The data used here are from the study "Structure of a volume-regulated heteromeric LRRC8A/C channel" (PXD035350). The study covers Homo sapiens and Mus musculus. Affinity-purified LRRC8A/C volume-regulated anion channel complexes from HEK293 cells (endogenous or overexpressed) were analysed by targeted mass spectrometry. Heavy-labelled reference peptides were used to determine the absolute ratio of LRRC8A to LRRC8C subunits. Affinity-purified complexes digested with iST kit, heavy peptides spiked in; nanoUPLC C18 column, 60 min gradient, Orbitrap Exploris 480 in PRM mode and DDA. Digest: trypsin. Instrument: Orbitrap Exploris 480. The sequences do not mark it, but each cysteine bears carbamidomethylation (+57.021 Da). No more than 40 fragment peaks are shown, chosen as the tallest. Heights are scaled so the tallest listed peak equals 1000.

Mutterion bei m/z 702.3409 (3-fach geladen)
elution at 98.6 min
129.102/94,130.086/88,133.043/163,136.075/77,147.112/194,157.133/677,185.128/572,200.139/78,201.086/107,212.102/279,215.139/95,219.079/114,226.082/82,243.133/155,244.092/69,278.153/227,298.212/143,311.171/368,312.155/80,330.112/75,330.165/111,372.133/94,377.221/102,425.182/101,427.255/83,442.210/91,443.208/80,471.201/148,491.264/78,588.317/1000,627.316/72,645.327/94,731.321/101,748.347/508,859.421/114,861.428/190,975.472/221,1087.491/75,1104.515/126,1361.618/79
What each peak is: y1-H2O 129.102 | y1-NH3 130.086 | immonium C(cam) 133.043 | y1 147.112 | a2 157.133 | b2 185.128 | internal AE 201.086 | internal PN 212.102 | internal LE-CO 215.139 | internal SM 219.079 | internal EN-H2O 226.082 | internal LE 243.133 | internal EN 244.092 | y2 278.153 | b3 298.212 | internal PNV 311.171 | internal LES-H2O 312.155 | internal LES 330.165 | internal CPN 372.133 | y3 377.221 | b4 427.255 | internal PNVM 442.210 | internal CPNV 471.201 | y4 491.264 | y5 588.317 | b6-H2O 627.316 | b6 645.327 | y6-NH3 731.321 | y6 748.347 | b8 859.421 | y7 861.428 | y8 975.472 | y9-NH3 1087.491 | y9 1104.515 | y12 1361.618
Possible peptides:
1) ALLESMVDAAENLCPNVMK (99%)
Modifications: only the fixed ones
Precursor error: +0.3 ppm
Explained intensity: 94%
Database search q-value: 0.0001
Residues whose order the peaks leave open: A1-L2, S5-M6